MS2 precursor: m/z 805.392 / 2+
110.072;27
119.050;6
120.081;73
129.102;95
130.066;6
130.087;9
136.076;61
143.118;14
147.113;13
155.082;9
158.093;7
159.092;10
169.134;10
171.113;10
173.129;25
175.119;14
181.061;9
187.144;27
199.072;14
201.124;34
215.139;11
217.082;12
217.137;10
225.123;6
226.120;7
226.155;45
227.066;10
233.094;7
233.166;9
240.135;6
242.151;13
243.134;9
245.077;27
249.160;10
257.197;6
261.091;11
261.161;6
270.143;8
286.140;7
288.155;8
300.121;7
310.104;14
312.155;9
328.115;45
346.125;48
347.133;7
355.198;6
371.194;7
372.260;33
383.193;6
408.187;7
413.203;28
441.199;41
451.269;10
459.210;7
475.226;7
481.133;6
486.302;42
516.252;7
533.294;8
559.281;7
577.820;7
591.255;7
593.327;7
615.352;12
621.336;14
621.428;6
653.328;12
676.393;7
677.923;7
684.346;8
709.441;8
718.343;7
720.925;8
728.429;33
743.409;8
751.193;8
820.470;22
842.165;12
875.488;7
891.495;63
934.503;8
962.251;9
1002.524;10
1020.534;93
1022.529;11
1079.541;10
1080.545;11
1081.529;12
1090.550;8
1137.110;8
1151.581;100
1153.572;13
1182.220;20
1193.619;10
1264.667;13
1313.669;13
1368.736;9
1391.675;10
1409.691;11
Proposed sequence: EDTLMEYLENPKK (confident, 99%)
Mods: none
Chemical formula: C70H112N16O25S
Calculated monoisotopic mass: 1608.7705 Da
Explained intensity: 46%
Bonds covered: 10 of 12
Protein's organism: Homo sapiens
Measured neutral mass: 1608.769 Da
Order not fixed by the main ion series: E1-D2, P11-K12
Peak identities: 129.102 = y1-H2O | 130.087 = y1-NH3 | 136.076 = Imm-Y | 147.113 = y1 | 217.082 = a2 | 227.066 = b2-H2O | 245.077 = b2 | 257.197 = y2-H2O | 328.115 = b3-H2O | 346.125 = b3 | 372.260 = y3 | 441.199 = b4-H2O | 459.210 = b4 | 475.226 = int TLME | 486.302 = y4 | 615.352 = y5 | 728.429 = y6 | 891.495 = y7 | 1002.524 = y8-H2O | 1020.534 = y8 | 1151.581 = y9 | 1264.667 = y10

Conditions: Sample: Homo sapiens. Dissociation method: HCD.